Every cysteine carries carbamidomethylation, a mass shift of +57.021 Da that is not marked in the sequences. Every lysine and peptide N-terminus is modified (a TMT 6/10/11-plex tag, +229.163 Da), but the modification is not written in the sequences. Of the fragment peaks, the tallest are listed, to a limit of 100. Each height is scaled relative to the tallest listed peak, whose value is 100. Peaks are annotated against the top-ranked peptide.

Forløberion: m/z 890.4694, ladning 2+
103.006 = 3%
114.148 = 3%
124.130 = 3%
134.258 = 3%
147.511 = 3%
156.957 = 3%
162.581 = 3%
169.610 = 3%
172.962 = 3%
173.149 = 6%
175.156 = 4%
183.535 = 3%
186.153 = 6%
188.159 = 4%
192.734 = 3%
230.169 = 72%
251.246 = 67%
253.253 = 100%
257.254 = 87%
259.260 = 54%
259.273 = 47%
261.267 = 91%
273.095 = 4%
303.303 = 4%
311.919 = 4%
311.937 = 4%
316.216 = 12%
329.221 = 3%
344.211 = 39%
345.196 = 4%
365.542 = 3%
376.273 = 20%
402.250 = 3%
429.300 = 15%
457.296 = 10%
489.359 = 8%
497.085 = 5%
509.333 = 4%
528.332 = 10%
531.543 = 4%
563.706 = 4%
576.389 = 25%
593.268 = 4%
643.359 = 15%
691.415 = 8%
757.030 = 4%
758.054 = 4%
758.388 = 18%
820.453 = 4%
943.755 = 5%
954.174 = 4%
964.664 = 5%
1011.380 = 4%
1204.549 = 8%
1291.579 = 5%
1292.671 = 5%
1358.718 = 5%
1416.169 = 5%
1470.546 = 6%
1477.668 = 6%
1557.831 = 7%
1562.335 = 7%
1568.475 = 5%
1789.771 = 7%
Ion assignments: whole tag (230.169), a1 (316.216), b1 (344.211), y1 (376.273), a2 (429.300), b2 (457.296), y2 (489.359), b3 (528.332), y3 (576.389), b4 (643.359), y4 (691.415), b5 (758.388), y5 (820.453), b9 (1204.549), b10 (1291.579)
Top hit: NLADDTTEDSLK
Estimated probability: 0.99
Mods: only the fixed ones; Formula: C69[13C]8H128N16[15N]2O29; Precursor mass error: -3.4 ppm; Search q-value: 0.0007; Taxon: Mytilus galloprovincialis

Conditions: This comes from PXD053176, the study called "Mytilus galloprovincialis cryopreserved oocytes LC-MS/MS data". The sample was sourced from Mytilus galloprovincialis. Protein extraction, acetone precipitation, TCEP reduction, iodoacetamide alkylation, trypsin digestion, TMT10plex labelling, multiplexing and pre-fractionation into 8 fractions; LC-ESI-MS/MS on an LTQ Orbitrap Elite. Sample conditions: material: oocytes; multiplexed conditions: seawater control, DMSO 1.5 M, ethylene glycol 1.5 M, each cryoprotectant with flash freezing or monitored slow freezing; fraction: 1. The peptides result from digestion with trypsin. Recorded on LTQ Orbitrap Elite.